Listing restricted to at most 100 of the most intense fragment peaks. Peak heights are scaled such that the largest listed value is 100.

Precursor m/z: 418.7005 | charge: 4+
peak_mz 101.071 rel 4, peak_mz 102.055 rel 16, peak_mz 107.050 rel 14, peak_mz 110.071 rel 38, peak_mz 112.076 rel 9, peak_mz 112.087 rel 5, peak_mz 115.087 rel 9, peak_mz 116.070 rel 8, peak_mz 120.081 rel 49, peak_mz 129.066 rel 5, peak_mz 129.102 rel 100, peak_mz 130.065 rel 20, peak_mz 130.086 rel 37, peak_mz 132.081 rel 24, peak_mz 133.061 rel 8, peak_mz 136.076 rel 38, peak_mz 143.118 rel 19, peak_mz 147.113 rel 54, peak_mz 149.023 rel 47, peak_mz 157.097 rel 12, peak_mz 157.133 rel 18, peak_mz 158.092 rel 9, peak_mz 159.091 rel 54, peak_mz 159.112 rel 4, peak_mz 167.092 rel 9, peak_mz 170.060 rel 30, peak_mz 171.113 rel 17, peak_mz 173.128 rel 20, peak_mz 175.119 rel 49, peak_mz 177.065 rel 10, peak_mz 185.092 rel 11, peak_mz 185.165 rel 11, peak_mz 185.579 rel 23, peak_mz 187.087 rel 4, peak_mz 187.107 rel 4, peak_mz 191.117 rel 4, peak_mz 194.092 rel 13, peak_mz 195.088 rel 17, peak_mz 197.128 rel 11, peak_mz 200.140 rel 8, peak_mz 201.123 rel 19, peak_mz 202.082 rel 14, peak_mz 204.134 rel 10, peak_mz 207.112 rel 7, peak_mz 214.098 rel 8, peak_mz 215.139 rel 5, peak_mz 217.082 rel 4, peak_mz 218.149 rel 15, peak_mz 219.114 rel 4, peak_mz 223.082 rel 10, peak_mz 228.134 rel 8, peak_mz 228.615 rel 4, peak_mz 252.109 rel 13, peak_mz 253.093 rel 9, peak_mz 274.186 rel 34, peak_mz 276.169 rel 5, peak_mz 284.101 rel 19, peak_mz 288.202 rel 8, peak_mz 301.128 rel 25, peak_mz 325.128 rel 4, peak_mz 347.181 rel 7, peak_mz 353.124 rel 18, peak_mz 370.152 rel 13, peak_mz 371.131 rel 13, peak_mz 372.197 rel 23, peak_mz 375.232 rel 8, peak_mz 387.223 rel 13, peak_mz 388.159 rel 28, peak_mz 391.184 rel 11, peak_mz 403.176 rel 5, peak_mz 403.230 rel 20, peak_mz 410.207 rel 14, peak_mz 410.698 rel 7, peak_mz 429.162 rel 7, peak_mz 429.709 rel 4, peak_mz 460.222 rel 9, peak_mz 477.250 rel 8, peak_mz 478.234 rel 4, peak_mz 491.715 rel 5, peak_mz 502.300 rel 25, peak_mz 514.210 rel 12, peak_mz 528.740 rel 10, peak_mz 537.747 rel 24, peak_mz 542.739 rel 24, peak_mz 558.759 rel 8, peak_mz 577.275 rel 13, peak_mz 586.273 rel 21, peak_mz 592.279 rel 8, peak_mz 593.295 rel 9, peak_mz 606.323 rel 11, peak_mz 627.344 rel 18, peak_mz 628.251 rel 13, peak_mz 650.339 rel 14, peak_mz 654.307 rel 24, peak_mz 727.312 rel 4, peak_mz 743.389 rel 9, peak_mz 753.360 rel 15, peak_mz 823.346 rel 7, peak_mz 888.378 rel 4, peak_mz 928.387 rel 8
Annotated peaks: y1 +K = 147.113; y2 +A = 218.149; y4 +EM = 478.234; y5 +K = 606.323; y6 +H = 743.389; y6++ = 372.197; y7++ +N(+0.98) = 429.709; y9++ +SE = 537.747; y10++ +P = 586.273; y10+++ = 391.184; b2 +WN = 301.128; b3 +S = 388.159; y1-H2O = 129.102; y1-NH3 = 130.086; y2-H2O = 200.140; y2-NH3 = 201.123; y4-H2O = 460.222; y9-H2O++ = 528.740; b2-NH3 = 284.101; b3-H2O = 370.152; b3-NH3 = 371.131; internal PSEN(+0.98) = 429.162; immonium E = 102.055; immonium H = 110.071; immonium W = 159.091
Top candidate: WNSLPSEN(+0.98)HKEMAK
Reliability: firm
Not ruled out: none
Formula: C72H110N20O24S
Calculated mass: 1670.7723 Da
Precursor mass error: +0.4 ppm
Explained intensity: 37%
Neutral mass: 1670.773 Da
Order not shown by the fragments: W1-N2, S6-E7, E11-M12

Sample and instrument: Sample from Homo sapiens. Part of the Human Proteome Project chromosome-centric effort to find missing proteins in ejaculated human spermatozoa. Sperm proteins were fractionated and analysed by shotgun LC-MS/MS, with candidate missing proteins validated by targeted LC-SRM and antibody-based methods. The sample: material: ejaculated spermatozoa. The proteins underwent trypsin digestion. MS2 fragmentation method: HCD.